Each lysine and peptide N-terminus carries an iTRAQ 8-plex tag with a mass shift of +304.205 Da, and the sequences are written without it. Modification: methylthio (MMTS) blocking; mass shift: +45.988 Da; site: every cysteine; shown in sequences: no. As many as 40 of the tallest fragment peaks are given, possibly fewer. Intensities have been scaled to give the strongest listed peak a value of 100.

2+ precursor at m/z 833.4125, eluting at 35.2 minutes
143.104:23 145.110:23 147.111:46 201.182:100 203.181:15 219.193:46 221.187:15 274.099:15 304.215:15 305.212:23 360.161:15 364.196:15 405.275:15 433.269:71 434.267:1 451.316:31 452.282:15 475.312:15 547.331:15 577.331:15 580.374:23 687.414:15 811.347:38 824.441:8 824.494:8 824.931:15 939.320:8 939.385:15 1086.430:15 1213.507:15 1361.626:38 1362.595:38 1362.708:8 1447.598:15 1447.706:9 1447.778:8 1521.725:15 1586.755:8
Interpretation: QNCDQFEK (prob. 0.95)
Formula: C56[13C]14H112N18[15N]2O22S2
Calculated mass: 1664.8112 Da
Share of listed intensity explained: 23%
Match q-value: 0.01
Protein's organism: Bos taurus
Peak labels:
143.104 23 ?
145.110 23 ?
147.111 46 ?
201.182 100 ?
203.181 15 ?
219.193 46 ?
221.187 15 ?
274.099 15 ?
304.215 15 ?
305.212 23 whole tag
360.161 15 ?
364.196 15 ?
405.275 15 a1
433.269 71 b1
434.267 1 ?
451.316 31 y1
452.282 15 ?
475.312 15 ?
547.331 15 ?
577.331 15 ?
580.374 23 ?
687.414 15 ?
811.347 38 b4
824.441 8 ?
824.494 8 ?
824.931 15 ?
939.320 8 ?
939.385 15 b5
1086.430 15 ?
1213.507 15 ?
1361.626 38 ?
1362.595 38 ?
1362.708 8 ?
1447.598 15 ?
1447.706 9 ?
1447.778 8 ?
1521.725 15 ?
1586.755 8 ?

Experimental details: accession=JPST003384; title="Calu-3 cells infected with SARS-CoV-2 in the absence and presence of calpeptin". Sample from Homo sapiens. Conditions of this sample: strain: Calu-3; material: cells. Enzyme used for proteolysis: trypsin. Note that the instrument was TripleTOF 5600.